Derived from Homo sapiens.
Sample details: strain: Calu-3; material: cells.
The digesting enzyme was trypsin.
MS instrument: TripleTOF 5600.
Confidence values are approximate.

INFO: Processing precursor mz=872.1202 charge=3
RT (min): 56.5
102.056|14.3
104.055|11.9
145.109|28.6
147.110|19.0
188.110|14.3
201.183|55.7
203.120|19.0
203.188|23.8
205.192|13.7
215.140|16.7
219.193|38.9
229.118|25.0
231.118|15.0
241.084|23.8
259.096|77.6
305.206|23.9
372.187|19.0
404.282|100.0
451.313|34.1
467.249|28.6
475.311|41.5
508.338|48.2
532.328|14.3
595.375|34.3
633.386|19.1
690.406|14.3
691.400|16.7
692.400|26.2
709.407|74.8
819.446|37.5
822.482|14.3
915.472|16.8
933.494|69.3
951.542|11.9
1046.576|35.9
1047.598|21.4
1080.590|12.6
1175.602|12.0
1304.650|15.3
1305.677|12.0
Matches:
1. [iTRAQ8plex]-VAGTGEGGLEEMVEELNSGK[iTRAQ8plex] 99%
Modifications: an iTRAQ 8-plex tag on the N-terminus and an iTRAQ 8-plex tag on K20; Chemical formula: C96[13C]14H184N28[15N]2O40S; Calculated mass: 2613.3417 Da; Error: -1.1 ppm; Matched intensity: 59%; Cleavages seen: 15 of 19; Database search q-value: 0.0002; From protein: Drebrin-like protein (DBNL, Q9UJU6); Residues: 42-61; Species: Homo sapiens; Observed mass: 2613.339 Da
Ion assignments:
102.056|14.3 [n/a]
104.055|11.9 [Imm-M]
145.109|28.6 [n/a]
147.110|19.0 [n/a]
188.110|14.3 [n/a]
201.183|55.7 [n/a]
203.120|19.0 [n/a]
203.188|23.8 [n/a]
205.192|13.7 [n/a]
215.140|16.7 [n/a]
219.193|38.9 [n/a]
229.118|25.0 [int. VE]
231.118|15.0 [n/a]
241.084|23.8 [n/a]
259.096|77.6 [n/a]
305.206|23.9 [n/a]
372.187|19.0 [int. LNSG]
404.282|100.0 [b1]
451.313|34.1 [y1]
467.249|28.6 [n/a]
475.311|41.5 [b2]
508.338|48.2 [y2]
532.328|14.3 [n/a]
595.375|34.3 [y3]
633.386|19.1 [b4]
690.406|14.3 [b5]
691.400|16.7 [y4-H2O]
692.400|26.2 [y4-NH3]
709.407|74.8 [y4]
819.446|37.5 [b6]
822.482|14.3 [n/a]
915.472|16.8 [b8-H2O]
933.494|69.3 [b8]
951.542|11.9 [y6]
1046.576|35.9 [b9]
1047.598|21.4 [n/a]
1080.590|12.6 [y7]
1175.602|12.0 [b10]
1304.650|15.3 [b11]
1305.677|12.0 [n/a]